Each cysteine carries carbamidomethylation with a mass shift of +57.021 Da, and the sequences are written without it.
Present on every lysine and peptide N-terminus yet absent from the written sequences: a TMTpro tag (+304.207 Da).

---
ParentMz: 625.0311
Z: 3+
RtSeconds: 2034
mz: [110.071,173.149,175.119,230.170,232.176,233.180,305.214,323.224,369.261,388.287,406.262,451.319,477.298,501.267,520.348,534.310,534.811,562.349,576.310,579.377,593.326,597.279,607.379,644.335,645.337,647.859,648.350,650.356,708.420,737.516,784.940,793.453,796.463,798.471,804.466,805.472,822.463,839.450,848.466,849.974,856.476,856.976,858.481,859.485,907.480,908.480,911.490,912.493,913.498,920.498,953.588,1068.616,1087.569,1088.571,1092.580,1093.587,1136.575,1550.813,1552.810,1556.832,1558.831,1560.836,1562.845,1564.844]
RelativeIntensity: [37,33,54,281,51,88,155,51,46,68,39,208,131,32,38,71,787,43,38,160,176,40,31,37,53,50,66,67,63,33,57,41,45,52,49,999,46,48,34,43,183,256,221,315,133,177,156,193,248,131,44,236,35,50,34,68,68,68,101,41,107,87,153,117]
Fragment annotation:
| m/z | ion |
|---|---|
| 451.319 | y1 |
| 579.377 | y2 |
| 708.420 | y3 |
| 805.472 | y4 |
| 920.498 | y5 |
| 1136.575 | y7 |
| 737.516 | b1 |
| 369.261 | b1++ |
| 953.588 | b3 |
| 477.298 | b3++ |
| 1068.616 | b4 |
| 534.811 | b4++ |
| 647.859 | b6++ |
| 562.349 | y2-NH3 |
| 305.214 | cleaved tag |
First choice: KTDDPEQK - firm, 99%
Modifications: only the fixed ones
Molecular formula: C63[13C]21H140N14[15N]6O26
Calculated mass: 1872.0774 Da
Precursor error: -3.2 ppm
Backbone bonds with an ion: 6 of 7
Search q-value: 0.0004
Order not fixed by the main ion series: T2-D3

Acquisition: Sample organism: Homo sapiens. Enzyme: trypsin. Run on Orbitrap Exploris 480, fragmented with HCD.